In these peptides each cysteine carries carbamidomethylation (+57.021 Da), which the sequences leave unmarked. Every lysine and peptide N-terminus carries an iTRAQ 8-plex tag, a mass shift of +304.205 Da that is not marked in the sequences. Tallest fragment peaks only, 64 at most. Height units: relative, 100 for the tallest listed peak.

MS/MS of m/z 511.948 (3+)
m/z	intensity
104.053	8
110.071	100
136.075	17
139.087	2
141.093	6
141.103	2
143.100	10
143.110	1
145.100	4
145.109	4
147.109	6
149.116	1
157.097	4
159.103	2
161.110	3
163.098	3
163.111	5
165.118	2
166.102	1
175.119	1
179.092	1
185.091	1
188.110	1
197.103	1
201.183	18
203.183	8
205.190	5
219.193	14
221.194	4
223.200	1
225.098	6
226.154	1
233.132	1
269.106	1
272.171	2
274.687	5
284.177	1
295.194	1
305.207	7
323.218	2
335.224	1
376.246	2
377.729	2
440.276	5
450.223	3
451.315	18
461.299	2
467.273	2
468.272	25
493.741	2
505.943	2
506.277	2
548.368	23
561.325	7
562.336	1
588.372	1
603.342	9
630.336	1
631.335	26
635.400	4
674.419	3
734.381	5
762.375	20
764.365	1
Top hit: YYMHSPK
Match confidence: 98%
Chemical formula: C57[13C]14H108N16[15N]2O17S | Calculated monoisotopic mass: 1532.8271 Da | Explained intensity: 67% | Source protein: Uncharacterized protein (PCOR1329_LOCUS11967, A0ABN9QKM5) | Observed mass: 1532.822 Da | Order not shown by the fragments: none
Assignments: y1 (451.315), y2 (548.368), y2²⁺ (274.687), y3 (635.400), b1 (468.272), b2 (631.335), b3 (762.375), b4²⁺ (450.223), b5²⁺ (493.741), y4-H2O²⁺ (377.729), a1 (440.276), a2 (603.342), a3 (734.381), p-H2O³⁺ (505.943), internal SP-CO (157.097), internal SP (185.091), internal HS-CO (197.103), internal HS (225.098), internal MH (269.106), immonium M (104.053), immonium H (110.071), immonium Y (136.075), p-H2O³⁺ isotope (506.277)

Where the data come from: The biological material was derived from Prorocentrum donghaiense. Sample details: material: cells; medium: K medium in filtered seawater (30 psu); itraq mix: 19, 22, 25 and 28 °C, two biological replicates each. Peptides were generated by digestion with trypsin. Instrument: Q Exactive, HCD.